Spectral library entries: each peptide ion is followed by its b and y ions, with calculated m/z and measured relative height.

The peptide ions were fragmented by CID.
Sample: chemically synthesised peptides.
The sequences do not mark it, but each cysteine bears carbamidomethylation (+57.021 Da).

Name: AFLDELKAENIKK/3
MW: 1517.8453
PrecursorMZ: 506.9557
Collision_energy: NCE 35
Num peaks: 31
147.11 1 y1
219.11 9 b2
275.21 1 y2
316.19 1 y5++
332.20 2 b3
351.71 1 y6++
388.29 1 y3
409.23 1 b7++
415.76 1 y7++
444.74 1 b8++
447.22 1 b4
472.30 4 y8++
502.33 1 y4
536.82 5 y9++
576.27 1 b5
594.34 24 y10++
622.83 1 b11++
631.38 1 y5
650.88 100 y11++
686.88 1 b12++
689.35 1 b6
702.41 1 y6
724.41 7 y12++
817.45 1 b7
830.51 1 y7
888.48 1 b8
943.59 1 y8
1017.53 1 b9
1072.64 1 y9
1131.57 1 b10
1244.65 1 b11

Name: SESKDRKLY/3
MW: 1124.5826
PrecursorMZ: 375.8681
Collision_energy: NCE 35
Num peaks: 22
182.08 7 y1
212.13 1 y3++
217.08 15 b2
274.12 1 b5++
290.18 20 y4++
295.17 3 y2
304.11 1 b3
347.70 3 y5++
352.17 4 b6++
411.75 4 y6++
416.22 12 b7++
423.26 1 y3
432.21 4 b4
455.26 100 y7++
472.76 12 b8++
519.78 8 y8++
547.24 6 b5
579.36 3 y4
694.39 2 y5
703.34 1 b6
822.48 1 y6
831.43 1 b7

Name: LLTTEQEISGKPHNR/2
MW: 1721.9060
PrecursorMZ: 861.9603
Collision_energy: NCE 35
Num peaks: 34
289.16 2 y2
328.22 1 b3
398.21 1 y7++
426.22 3 y3
429.27 1 b4
454.76 1 y8++
519.28 1 y9++
523.27 100 y4
558.31 2 b5
583.31 3 y10++
647.83 3 y11++
649.35 1 b12++
651.37 10 y5
686.37 2 b6
698.35 9 y12++
708.39 23 y6
717.88 1 b13++
748.88 30 y13++
795.42 42 y7
805.42 6 y14++
815.41 13 b7
908.51 23 y8
928.50 10 b8
1015.53 5 b9
1037.55 17 y9
1072.55 3 b10
1165.61 19 y10
1200.65 14 b11
1294.65 6 y11
1297.70 2 b12
1395.70 4 y12
1434.76 5 b13
1496.75 3 y13
1548.80 5 b14